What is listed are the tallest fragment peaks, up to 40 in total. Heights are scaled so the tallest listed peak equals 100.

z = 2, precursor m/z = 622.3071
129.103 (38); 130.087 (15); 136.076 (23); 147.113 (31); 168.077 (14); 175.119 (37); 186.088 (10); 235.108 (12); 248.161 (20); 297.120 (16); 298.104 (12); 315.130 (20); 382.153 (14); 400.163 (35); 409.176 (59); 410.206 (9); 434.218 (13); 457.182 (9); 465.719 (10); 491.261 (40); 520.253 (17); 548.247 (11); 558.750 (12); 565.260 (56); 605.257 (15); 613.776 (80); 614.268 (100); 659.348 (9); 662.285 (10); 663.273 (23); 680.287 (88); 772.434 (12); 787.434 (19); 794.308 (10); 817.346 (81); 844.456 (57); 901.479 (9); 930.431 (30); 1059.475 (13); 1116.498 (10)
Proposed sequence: DFHGPNSLQTK, almost certain
Modifications: none | Calculated monoisotopic mass: 1242.5993 Da | Precursor error: +0.3 ppm | Explained intensity: 26% | Protein: Renin receptor (101742360, A0A8R2DM78) | Position in protein: 216-226 | Protein's organism: Bombyx mori | Measured neutral mass: 1242.600 Da
Identified fragments:
129.103 (38) y1-H2O+; 130.087 (15) y1-NH3+; 136.076 (23) none; 147.113 (31) y1+; 168.077 (14) none; 175.119 (37) none; 186.088 (10) none; 235.108 (12) a2+; 248.161 (20) y2+; 297.120 (16) none; 298.104 (12) none; 315.130 (20) none; 382.153 (14) b3-H2O+; 400.163 (35) b3+; 409.176 (59) none; 410.206 (9) none; 434.218 (13) none; 457.182 (9) b4+; 465.719 (10) none; 491.261 (40) y9++; 520.253 (17) none; 548.247 (11) none; 558.750 (12) none; 565.260 (56) none; 605.257 (15) none; 613.776 (80) none; 614.268 (100) none; 659.348 (9) none; 662.285 (10) none; 663.273 (23) none; 680.287 (88) none; 772.434 (12) none; 787.434 (19) y7+; 794.308 (10) none; 817.346 (81) none; 844.456 (57) y8+; 901.479 (9) none; 930.431 (30) none; 1059.475 (13) none; 1116.498 (10) none
Probable second peptide in the scan: QGELHDMMQR (2+), giving y1+ (175.119) | b2+ (186.088) | b3+ (315.130) | y3+ (434.218) | y4+ (565.260) | y5+ (680.287) | y6+ (817.346) | y7+ (930.431) | y8+ (1059.475) | y9+ (1116.498)

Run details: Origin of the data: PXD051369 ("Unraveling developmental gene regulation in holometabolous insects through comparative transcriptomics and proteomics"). The material is from Bombyx mori. Sample details: material: whole animal; time: pupa, day 3 post-pupation; stage: pupa. Proteins were subjected to digestion with trypsin. Acquisition: HCD on Orbitrap Exploris 480.